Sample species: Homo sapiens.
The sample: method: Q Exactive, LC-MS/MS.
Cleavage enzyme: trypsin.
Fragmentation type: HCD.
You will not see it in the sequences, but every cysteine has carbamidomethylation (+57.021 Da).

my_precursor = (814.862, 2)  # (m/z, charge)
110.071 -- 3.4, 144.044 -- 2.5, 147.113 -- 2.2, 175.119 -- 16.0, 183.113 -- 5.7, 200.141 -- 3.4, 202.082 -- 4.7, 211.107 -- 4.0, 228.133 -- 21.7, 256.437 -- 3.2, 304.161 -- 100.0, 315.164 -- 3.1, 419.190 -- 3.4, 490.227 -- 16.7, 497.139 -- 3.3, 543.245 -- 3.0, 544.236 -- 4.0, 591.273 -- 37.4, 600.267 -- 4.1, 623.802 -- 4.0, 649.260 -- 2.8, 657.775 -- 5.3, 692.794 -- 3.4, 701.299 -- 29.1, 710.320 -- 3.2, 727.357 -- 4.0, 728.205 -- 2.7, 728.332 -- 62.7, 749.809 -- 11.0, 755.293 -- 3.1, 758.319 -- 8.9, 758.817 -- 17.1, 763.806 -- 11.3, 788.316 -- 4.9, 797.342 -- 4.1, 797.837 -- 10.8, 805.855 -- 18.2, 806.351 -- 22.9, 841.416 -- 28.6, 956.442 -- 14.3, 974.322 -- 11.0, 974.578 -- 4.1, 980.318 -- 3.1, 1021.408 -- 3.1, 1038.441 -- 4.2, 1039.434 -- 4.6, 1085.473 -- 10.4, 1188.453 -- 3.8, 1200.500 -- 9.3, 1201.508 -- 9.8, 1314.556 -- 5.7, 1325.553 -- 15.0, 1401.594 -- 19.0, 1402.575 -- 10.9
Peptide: LNSNDEDIHTAN[+0.9840]ER
Conf.: very high
PTMs: deamidation on N12 | Chemical formula: C64H101N21O29 | Calculated mass: 1627.7074 Da | Backbone bonds with an ion: 13 of 13 | Measured neutral mass: 1627.709 Da
Annotated peaks: 175.119 [y1], 304.161 [y2], 419.190 [y3], 490.227 [y4], 591.273 [y5], 728.332 [y6], 841.416 [y7], 956.442 [y8], 1085.473 [y9], 543.245 [y9^2+], 1200.500 [y10], 1314.556 [y11], 657.775 [y11^2+], 1401.594 [y12], 701.299 [y12^2+], 758.319 [y13^2+], 228.133 [b2], 315.164 [b3], 544.236 [b5], 788.316 [b7], 1038.441 [b9], 1325.553 [b12], 710.320 [y6-H2O], 649.260 [y11-NH3^2+], 692.794 [y12-NH3^2+], 749.809 [y13-NH3^2+], 211.107 [b2-NH3], 1021.408 [b9-NH3], 200.141 [a2], 805.855 [prec-H2O^2+], 806.351 [prec-NH3^2+], 202.082 [int. NS], 110.071 [imm. H], 1201.508 [y10 isotope]